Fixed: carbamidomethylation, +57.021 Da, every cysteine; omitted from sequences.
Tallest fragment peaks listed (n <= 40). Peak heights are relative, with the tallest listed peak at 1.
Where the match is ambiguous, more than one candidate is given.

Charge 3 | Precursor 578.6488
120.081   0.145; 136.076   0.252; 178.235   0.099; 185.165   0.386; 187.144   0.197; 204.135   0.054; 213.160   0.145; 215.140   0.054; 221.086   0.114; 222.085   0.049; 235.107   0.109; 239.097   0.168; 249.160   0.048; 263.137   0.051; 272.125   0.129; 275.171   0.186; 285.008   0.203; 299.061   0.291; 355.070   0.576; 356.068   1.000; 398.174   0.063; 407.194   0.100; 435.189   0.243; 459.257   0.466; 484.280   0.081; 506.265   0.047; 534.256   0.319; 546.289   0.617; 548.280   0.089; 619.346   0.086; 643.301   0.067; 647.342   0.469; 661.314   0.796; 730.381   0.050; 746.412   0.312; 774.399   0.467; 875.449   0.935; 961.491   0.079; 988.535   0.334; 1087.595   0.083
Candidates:
1. IVN(deam)GVYVITLDSPNTK [high]
Elemental formula: C78H128N18O26; Calculated mass: 1732.9247 Da; Precursor error: -0.1 ppm; Backbone bonds with an ion: 9 of 15; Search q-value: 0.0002; Organism: Trichoplusia ni
Ion assignments: 875.449 [y8], 661.314 [y6], 546.289 [y5], 647.342 [b6], 774.399 [y7], 459.257 [y4], 185.165 [a2], 988.535 [y9], 746.412 [b7], 136.076 [imm Y], 435.189 [int(N(deam)GVY)], 187.144 [int(IT-CO)], 213.160 [b2], 272.125 [int(VN(deam)G)], 619.346 [a6], 1087.595 [y10], 484.280 [b5], 643.301 [y6-H2O], 215.140 [int(IT)], 263.137 [int(VY)]

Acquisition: Organisms in this study: Spodoptera frugiperda and Trichoplusia ni. Recorded for this sample: strain: High Five; material: cells; extract: tryptic peptides, high pH reversed-phase prefractionated; method: MaxQuant Andromeda peak list, HCD FTMS. Proteins were proteolysed with trypsin. Fragment m/z values are singly charged equivalents where a charge could be assigned, and as recorded otherwise.